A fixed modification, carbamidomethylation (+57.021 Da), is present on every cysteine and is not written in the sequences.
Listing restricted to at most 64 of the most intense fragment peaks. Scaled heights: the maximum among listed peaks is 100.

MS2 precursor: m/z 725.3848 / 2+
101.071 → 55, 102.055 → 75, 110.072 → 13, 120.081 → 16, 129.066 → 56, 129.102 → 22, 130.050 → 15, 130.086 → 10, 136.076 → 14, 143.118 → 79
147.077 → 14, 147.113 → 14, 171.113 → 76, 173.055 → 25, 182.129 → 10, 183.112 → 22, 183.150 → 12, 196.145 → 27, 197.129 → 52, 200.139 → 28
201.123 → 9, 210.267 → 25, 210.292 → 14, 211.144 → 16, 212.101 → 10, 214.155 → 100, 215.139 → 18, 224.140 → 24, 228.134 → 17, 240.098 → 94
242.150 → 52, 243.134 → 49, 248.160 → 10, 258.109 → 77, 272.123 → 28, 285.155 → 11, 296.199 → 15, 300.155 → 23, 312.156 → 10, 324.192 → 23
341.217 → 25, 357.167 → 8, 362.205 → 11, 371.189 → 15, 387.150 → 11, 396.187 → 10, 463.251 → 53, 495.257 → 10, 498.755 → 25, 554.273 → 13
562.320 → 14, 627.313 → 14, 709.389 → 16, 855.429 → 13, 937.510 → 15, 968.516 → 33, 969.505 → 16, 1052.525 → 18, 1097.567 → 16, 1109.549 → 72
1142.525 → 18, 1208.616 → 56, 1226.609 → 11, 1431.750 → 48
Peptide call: QLVGDDLFVTNTK
Reliability: secure, 99%
Modified residues: none
Theoretical neutral mass: 1448.7511 Da
Mass error: +2.7 ppm
Matched intensity: 36%
Bond coverage: 9 of 12
Source protein: Enolase (eno, P37869)
Protein positions: 310-322
Species: Bacillus subtilis
Observed mass: 1448.755 Da
Termini: one end was not made by the enzyme
Assigned peaks:
* 101.07 = a1
* 120.08 = imm(F)
* 129.10 = y1-H2O
* 130.09 = y1-NH3
* 147.11 = y1
* 214.16 = a2
* 224.14 = b2-H2O
* 242.15 = b2
* 248.16 = y2
* 272.12 = VGD internal
* 324.19 = b3-NH3
* 341.22 = b3
* 362.21 = y3
* 387.15 = VGDD internal
* 463.25 = y4
* 495.26 = b5-H2O
* 562.32 = y5
* 709.39 = y6
* 969.51 = b9-H2O
* 1052.53 = y9
* 1109.55 = y10
* 1208.62 = y11

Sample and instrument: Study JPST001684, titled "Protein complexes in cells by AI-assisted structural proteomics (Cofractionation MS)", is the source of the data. The sample analysed here came from Bacillus subtilis subsp. subtilis str. 168. The study maps protein–protein interactions in Bacillus subtilis by combining in-cell crosslinking MS, co-fractionation MS and AlphaFold-Multimer structure prediction. In this co-fractionation dataset, lysates of cells crosslinked in vivo with DSSO and of untreated cells (three replicates each) were separated by size exclusion chromatography and fractions analysed by label-free LC-MS/MS to compare co-elution profiles. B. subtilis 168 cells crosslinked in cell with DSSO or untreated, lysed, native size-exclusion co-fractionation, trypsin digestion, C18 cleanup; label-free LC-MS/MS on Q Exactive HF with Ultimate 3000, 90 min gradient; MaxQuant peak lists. Sample conditions: strain: 168. The peptides result from digestion with trypsin.